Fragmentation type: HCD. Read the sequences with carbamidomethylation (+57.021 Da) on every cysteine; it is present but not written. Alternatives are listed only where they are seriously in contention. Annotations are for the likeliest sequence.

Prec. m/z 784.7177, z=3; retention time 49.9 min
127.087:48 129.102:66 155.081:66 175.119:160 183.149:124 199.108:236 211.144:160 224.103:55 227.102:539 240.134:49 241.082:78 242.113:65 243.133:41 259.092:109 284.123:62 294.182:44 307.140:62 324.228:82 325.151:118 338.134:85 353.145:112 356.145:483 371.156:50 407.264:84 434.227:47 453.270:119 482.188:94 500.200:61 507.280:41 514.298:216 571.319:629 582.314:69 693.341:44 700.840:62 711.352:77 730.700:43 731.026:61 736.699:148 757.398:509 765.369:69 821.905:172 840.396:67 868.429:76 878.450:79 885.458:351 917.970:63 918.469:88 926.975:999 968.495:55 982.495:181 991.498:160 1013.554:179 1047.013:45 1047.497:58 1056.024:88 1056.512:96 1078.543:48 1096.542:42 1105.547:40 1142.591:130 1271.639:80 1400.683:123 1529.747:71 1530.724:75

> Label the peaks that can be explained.
926.98 y15++, 571.32 y5+, 227.10 int(PE), 757.40 y6+, 356.15 int(PEE), 885.46 y7+, 199.11 int(PE-CO), 514.30 y4+, 982.50 y16-H2O++, 1013.55 y8+, 821.91 y13++, 211.14 int(PL), 991.50 y16++, 175.12 y1+, 736.70 y18+++, 1142.59 y9+, 183.15 int(PL-CO), 1400.68 y11+, 453.27 int(EPLL), 353.15 b4-H2O+, 259.09 int(EE), 482.19 b5-H2O+, 918.47 y15-NH3++, 1056.02 y17++, 338.13 int(PEE-H2O), 324.23 int(PLL), 1271.64 y10+, 878.45 y14++, 241.08 int(EE-H2O), 711.35 int(PLLEEE), 868.43 y7-NH3+, 765.37 y12++, 582.31 int(PLLEE), 155.08 int(GP), 242.11 b3+, 917.97 y15-H2O++, 700.84 y11++, 284.12 int(GPE), 500.20 b5+, 1047.50 y17-NH3++, 224.10 b3-H2O+, 371.16 b4+, 127.09 int(GP-CO), 434.23 y7-H2O++, 1047.01 y17-H2O++, 243.13 int(LE), 507.28 y8++

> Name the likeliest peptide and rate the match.
SGPEEPLLEEEEKQWGPLER
Confidence: very strong, 99%